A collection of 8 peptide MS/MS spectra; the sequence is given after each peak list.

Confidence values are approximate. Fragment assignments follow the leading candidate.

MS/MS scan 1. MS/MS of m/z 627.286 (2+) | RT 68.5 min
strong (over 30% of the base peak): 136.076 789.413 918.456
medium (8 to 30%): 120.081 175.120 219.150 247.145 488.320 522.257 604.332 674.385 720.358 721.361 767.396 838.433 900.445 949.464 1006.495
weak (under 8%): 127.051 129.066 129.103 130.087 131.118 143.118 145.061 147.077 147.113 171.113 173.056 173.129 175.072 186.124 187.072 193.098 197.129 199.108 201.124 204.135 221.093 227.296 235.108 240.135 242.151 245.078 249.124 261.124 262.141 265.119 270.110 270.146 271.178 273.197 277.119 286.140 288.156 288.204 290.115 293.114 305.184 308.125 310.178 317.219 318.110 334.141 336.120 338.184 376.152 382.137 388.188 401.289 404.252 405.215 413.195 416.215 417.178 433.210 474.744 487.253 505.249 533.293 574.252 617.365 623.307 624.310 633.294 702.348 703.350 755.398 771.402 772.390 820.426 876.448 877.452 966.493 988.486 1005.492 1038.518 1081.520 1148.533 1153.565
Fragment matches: 175.12 -> y1 +R, 288.20 -> y2 +L, 401.29 -> y3 +I, 488.32 -> y4 +S, 617.37 -> y5 +E, 674.39 -> y6 +G, 789.41 -> y7 +D, 918.46 -> y8 +E, 1081.52 -> y9 +Y, 173.06 -> b2 +DG, 336.12 -> b3 +Y, 271.18 -> y2-NH3, 771.40 -> y7-H2O, 772.39 -> y7-NH3, 900.45 -> y8-H2O, 318.11 -> b3-H2O, 145.06 -> a2, 308.13 -> a3, 173.13 -> internal SI-CO, 187.07 -> internal GE, 193.10 -> internal GY-CO, 201.12 -> internal SI, 221.09 -> internal GY, 245.08 -> internal ED, 265.12 -> internal YE-CO, 293.11 -> internal YE, 136.08 -> Y immonium
Proposed peptide: DGYEDGESILR (0.99)
Modified residues: none; Monoisotopic mass: 1252.5572 Da; Explained intensity: 44%; Bond coverage: 9 of 10

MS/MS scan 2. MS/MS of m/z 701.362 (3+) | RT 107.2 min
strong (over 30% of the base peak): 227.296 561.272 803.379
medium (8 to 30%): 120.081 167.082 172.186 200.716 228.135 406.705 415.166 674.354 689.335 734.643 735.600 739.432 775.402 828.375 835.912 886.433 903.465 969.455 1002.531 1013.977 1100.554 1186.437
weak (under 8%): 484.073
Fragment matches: 561.27 -> y5, 674.35 -> y6 +I, 775.40 -> y7 +T, 903.47 -> y8 +Q, 1002.53 -> y9 +V, 689.34 -> b6, 803.38 -> b7 +N, 1100.55 -> b10 +PSI, 886.43 -> y8-NH3, 969.46 -> b9-H2O, 228.14 -> internal VQ, 415.17 -> internal PGME, 120.08 -> F immonium
Proposed peptide: VPDVMFNPSIVQTIPGMEK (0.90)
Modified residues: none; Monoisotopic mass: 2101.0588 Da; Explained intensity: 58%; Bond coverage: 7 of 18

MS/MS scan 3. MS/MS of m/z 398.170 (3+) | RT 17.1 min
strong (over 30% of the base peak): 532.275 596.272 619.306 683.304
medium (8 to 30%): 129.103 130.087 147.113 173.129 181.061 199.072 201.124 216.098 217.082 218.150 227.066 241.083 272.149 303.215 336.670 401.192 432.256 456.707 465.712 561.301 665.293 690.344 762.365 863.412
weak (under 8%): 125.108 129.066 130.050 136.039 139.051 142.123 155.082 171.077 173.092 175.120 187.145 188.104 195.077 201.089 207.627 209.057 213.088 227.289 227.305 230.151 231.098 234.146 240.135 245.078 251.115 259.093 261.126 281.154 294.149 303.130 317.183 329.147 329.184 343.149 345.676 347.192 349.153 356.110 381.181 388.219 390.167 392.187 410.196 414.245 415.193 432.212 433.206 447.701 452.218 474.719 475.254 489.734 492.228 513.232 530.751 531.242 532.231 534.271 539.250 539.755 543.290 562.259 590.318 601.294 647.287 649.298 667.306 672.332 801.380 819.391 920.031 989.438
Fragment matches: 147.11 -> y1 +K, 303.22 -> y2 +R, 432.26 -> y3 +E, 561.30 -> y4 +E, 281.15 -> y4 2+, 690.34 -> y5 +E, 345.68 -> y5 2+, 819.39 -> y6 +E, 410.20 -> y6 2+, 474.72 -> y7 2+ +E, 532.23 -> y8 2+ +D, 245.08 -> b2 +ED, 129.10 -> y1-H2O, 130.09 -> y1-NH3, 414.25 -> y3-H2O, 207.63 -> y3-H2O 2+, 543.29 -> y4-H2O, 272.15 -> y4-H2O 2+, 672.33 -> y5-H2O, 336.67 -> y5-H2O 2+, 801.38 -> y6-H2O, 401.19 -> y6-H2O 2+, 465.71 -> y7-H2O 2+, 227.07 -> b2-H2O, 356.11 -> b3-H2O, 217.08 -> a2, 415.19 -> internal EER
Proposed peptide: EDEEEEERK (0.99)
Modified residues: none; Monoisotopic mass: 1191.4891 Da; Explained intensity: 29%; Bond coverage: 8 of 8

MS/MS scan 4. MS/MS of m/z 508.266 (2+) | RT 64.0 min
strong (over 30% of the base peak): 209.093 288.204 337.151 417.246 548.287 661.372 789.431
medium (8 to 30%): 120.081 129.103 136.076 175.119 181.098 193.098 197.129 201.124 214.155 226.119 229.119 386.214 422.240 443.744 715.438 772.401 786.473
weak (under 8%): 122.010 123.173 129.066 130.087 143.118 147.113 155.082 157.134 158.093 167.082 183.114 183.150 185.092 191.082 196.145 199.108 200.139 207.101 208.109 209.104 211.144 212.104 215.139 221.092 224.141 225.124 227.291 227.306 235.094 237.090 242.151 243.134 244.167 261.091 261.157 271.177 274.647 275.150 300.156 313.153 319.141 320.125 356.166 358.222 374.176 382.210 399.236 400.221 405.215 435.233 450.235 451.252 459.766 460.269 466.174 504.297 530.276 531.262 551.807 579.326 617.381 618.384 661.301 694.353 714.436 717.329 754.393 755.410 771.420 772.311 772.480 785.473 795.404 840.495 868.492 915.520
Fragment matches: 175.12 -> y1 +R, 288.20 -> y2 +L, 417.25 -> y3 +E, 548.29 -> y4 +M, 274.65 -> y4 2+, 661.37 -> y5 +I, 789.43 -> y6 +Q, 443.74 -> y7 2+ +P, 158.09 -> y1-NH3, 271.18 -> y2-NH3, 399.24 -> y3-H2O, 400.22 -> y3-NH3, 530.28 -> y4-H2O, 531.26 -> y4-NH3, 771.42 -> y6-H2O, 772.40 -> y6-NH3, 386.21 -> y6-H2O 2+, 435.23 -> y7-NH3 2+, 209.09 -> b2-H2O, 337.15 -> b3-H2O, 450.24 -> b4-H2O, 199.11 -> a2, 214.16 -> internal QI-CO, 215.14 -> internal EL-CO, 225.12 -> internal EL-H2O, 226.12 -> internal PQ, 242.15 -> internal QI, 243.13 -> internal EL, 261.09 -> internal ME, 356.17 -> internal IME-H2O, 374.18 -> internal IME
Proposed peptide: EPQIMELR (0.99)
Modified residues: none; Monoisotopic mass: 1014.5168 Da; Explained intensity: 63%; Bond coverage: 7 of 7

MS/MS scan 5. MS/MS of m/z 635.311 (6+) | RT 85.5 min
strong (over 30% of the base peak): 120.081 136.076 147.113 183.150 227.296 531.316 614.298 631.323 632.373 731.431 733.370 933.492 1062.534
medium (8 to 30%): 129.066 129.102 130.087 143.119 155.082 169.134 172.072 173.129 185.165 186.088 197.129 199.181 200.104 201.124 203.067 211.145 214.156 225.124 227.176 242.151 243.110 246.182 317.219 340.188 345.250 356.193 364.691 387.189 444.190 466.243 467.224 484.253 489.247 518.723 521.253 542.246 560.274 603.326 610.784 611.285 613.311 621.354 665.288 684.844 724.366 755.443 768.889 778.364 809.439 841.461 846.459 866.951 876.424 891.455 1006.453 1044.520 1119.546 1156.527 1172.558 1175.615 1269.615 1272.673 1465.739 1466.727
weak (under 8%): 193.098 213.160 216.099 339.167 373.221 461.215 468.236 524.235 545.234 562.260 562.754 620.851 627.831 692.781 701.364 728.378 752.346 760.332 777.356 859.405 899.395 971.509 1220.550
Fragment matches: 147.11 -> y1 +K, 246.18 -> y2 +V, 317.22 -> y3 +A, 755.44 -> y7, 521.25 -> y9 2+ +C(mmts)H, 1156.53 -> y10 +D, 1269.62 -> y11 +L, 684.84 -> y12 2+ +V, 1465.74 -> y13 +P, 733.37 -> y13 2+, 489.25 -> y13 3+, 768.89 -> y14 2+ +A, 129.07 -> b2 +GA, 200.10 -> b3 +A, 461.22 -> b5 +NF, 562.26 -> b6 +T, 777.36 -> b8 +SQ, 876.42 -> b9 +V, 129.10 -> y1-H2O, 130.09 -> y1-NH3, 724.37 -> y13-H2O 2+, 444.19 -> b5-NH3, 545.23 -> b6-NH3, 760.33 -> b8-NH3, 859.41 -> b9-NH3, 1466.73 -> b14-H2O, 356.19 -> internal GQIG, 120.08 -> F immonium, 136.08 -> Y immonium
Proposed peptide: GAANFTSQVIIMNHPGQIGNGYAPVLDC(mmts)HTSHIAVK (0.90)
Modified residues: methylthio (MMTS) blocking on C28; Monoisotopic mass: 3805.8491 Da; Explained intensity: 31%; Bond coverage: 16 of 35

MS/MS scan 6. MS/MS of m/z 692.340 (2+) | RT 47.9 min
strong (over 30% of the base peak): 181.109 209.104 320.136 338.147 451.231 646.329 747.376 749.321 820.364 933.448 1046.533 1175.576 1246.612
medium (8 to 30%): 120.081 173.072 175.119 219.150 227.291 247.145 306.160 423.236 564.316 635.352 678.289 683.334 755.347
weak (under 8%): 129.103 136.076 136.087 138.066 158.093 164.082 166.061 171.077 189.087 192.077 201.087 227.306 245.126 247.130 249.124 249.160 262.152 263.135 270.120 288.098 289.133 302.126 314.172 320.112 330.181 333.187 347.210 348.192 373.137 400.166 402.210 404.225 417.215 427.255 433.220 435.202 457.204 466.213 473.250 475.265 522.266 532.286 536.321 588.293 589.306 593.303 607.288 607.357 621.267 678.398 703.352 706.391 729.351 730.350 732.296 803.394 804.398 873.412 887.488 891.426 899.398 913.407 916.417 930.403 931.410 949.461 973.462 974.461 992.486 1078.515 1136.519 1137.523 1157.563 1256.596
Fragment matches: 175.12 -> y1 +R, 306.16 -> y2 +M, 435.20 -> y3 +E, 621.27 -> y5 +GE, 678.29 -> y6 +G, 749.32 -> y7 +A, 820.36 -> y8 +A, 933.45 -> y9 +L, 1046.53 -> y10 +L, 1175.58 -> y11 +E, 588.29 -> y11 2+, 1246.61 -> y12 +A, 209.10 -> b2 +HA, 338.15 -> b3 +E, 451.23 -> b4 +L, 564.32 -> b5 +L, 635.35 -> b6 +A, 706.39 -> b7 +A, 1078.52 -> b11, 158.09 -> y1-NH3, 289.13 -> y2-NH3, 732.30 -> y7-NH3, 916.42 -> y9-NH3, 1157.56 -> y11-H2O, 320.14 -> b3-H2O, 433.22 -> b4-H2O, 181.11 -> a2, 423.24 -> a4, 536.32 -> a5, 607.36 -> a6, 678.40 -> a7, 683.33 -> precursor-H2O 2+, 201.09 -> internal AE, 314.17 -> internal AEL, 373.14 -> internal GGEE, 427.26 -> internal AELL
Proposed peptide: HAELLAAGGEEMR (0.99)
Modified residues: none; Monoisotopic mass: 1382.6612 Da; Explained intensity: 71%; Bond coverage: 11 of 12

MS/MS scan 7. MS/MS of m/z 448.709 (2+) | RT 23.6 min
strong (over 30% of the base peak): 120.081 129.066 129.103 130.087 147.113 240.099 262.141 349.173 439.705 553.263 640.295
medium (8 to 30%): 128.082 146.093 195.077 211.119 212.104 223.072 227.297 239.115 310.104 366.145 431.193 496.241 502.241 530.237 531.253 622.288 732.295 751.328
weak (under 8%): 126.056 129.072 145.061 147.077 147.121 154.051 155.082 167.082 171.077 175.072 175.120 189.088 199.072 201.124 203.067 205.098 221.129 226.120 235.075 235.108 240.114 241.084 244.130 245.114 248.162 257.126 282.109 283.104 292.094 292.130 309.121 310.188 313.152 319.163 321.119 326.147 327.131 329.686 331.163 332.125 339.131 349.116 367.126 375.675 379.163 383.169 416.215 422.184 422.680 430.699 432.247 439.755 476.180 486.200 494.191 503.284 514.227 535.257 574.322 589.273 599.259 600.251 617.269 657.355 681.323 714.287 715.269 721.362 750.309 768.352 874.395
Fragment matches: 147.11 -> y1 +K, 262.14 -> y2 +D, 349.17 -> y3 +S, 496.24 -> y4 +F, 553.26 -> y5 +G, 640.30 -> y6 +S, 768.35 -> y7 +Q, 257.13 -> b2 +QQ, 750.31 -> b7, 129.10 -> y1-H2O, 130.09 -> y1-NH3, 244.13 -> y2-H2O, 245.11 -> y2-NH3, 331.16 -> y3-H2O, 240.11 -> y4-NH3 2+, 535.26 -> y5-H2O, 622.29 -> y6-H2O, 751.33 -> y7-NH3, 375.68 -> y7-H2O 2+, 239.12 -> b2-H2O, 240.10 -> b2-NH3, 326.15 -> b3-H2O, 327.13 -> b3-NH3, 383.17 -> b4-H2O, 530.24 -> b5-H2O, 617.27 -> b6-H2O, 732.30 -> b7-H2O, 439.71 -> precursor-H2O 2+, 145.06 -> internal SG, 175.07 -> internal SD-CO, 203.07 -> internal SD, 205.10 -> internal GF, 235.11 -> internal FS, 292.13 -> internal SGF, 379.16 -> internal SGFS, 120.08 -> F immonium
Proposed peptide: QQSGFSDK (0.99)
Modified residues: none; Monoisotopic mass: 895.4036 Da; Explained intensity: 65%; Bond coverage: 7 of 7

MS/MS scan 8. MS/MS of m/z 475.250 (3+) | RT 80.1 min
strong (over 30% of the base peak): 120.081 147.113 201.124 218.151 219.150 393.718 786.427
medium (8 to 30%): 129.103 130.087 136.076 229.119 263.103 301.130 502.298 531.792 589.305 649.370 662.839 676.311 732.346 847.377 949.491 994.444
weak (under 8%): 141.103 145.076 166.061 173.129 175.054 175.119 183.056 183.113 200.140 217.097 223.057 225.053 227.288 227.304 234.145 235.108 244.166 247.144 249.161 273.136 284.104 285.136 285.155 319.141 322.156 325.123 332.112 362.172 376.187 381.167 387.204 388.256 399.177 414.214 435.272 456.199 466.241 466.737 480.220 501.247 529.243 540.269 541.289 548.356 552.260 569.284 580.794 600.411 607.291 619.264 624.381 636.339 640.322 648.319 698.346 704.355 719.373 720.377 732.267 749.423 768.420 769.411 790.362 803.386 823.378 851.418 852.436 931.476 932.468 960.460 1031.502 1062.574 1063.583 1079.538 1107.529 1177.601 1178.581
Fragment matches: 147.11 -> y1 +K, 218.15 -> y2 +A, 388.26 -> y4 +GI, 502.30 -> y5 +N, 649.37 -> y6 +F, 786.43 -> y7 +H, 393.72 -> y7 2+, 949.49 -> y8 +Y, 1062.57 -> y9 +I, 531.79 -> y9 2+, 1177.60 -> y10 +D, 589.31 -> y10 2+, 662.84 -> y11 2+ +F, 247.14 -> b2 +VF, 362.17 -> b3 +D, 129.10 -> y1-H2O, 130.09 -> y1-NH3, 200.14 -> y2-H2O, 201.12 -> y2-NH3, 932.47 -> y8-NH3, 466.74 -> y8-NH3 2+, 580.79 -> y10-NH3 2+, 219.15 -> a2, 229.12 -> internal DI, 235.11 -> internal FD-CO, 263.10 -> internal FD, 273.14 -> internal YH-CO, 285.14 -> internal HF, 285.16 -> internal NGI, 301.13 -> internal YH, 319.14 -> internal FNG, 376.19 -> internal FDI, 399.18 -> internal HFN, 414.21 -> internal IYH, 456.20 -> internal HFNG, 529.24 -> internal DIYH, 120.08 -> F immonium, 136.08 -> Y immonium, 1063.58 -> y9 isotope
Proposed peptide: VFDIYHFNGIAK (0.99)
Modified residues: none; Monoisotopic mass: 1422.7296 Da; Explained intensity: 73%; Bond coverage: 10 of 11

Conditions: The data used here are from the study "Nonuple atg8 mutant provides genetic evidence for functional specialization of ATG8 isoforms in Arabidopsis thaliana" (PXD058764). Origin (species): Arabidopsis thaliana. The digestion used trypsin. Instrument: Orbitrap Exploris 480, HCD.